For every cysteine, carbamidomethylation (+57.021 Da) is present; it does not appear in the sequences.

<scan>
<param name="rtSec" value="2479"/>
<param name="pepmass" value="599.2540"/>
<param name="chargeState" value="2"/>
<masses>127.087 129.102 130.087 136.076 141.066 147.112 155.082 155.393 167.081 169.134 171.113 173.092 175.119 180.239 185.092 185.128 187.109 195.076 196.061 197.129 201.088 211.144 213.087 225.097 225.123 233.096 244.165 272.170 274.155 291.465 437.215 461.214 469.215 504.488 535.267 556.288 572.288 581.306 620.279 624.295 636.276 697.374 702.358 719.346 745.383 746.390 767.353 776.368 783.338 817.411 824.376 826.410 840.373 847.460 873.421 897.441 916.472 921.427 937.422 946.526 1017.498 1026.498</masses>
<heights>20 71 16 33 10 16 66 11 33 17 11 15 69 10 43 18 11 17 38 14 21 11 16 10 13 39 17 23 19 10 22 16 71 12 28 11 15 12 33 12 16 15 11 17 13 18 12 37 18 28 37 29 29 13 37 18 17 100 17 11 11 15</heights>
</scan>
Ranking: {"EMPGFGEQM(+15.99)R": "50%", "EM(+15.99)PGFGEQMR": "50%"}
Positional isomers that this scan does not fully resolve.
Taxon: Cupriavidus metallidurans
Precursor neutral mass: 1196.493 Da
Ions assigned for the leading candidate: 175.119 [y1+] | 233.096 [a2+] | 437.215 [y8-CH4SO++] | 469.215 [y8++] | 636.276 [y5+] | 719.346 [y6-CH4SO+] | 776.368 [y7-CH4SO+] | 783.338 [y6+] | 840.373 [y7+] | 873.421 [y8-CH4SO+] | 937.422 [y8+]

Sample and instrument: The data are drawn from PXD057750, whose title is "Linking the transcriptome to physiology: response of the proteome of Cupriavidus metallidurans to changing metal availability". Species sampled: Cupriavidus metallidurans CH34. Conditions of this sample: medium: Tris-buffered mineral salt medium with sodium gluconate. The sample was digested using trypsin. The peptide ions were fragmented by HCD; the mass spectrometer was Orbitrap Exploris 480.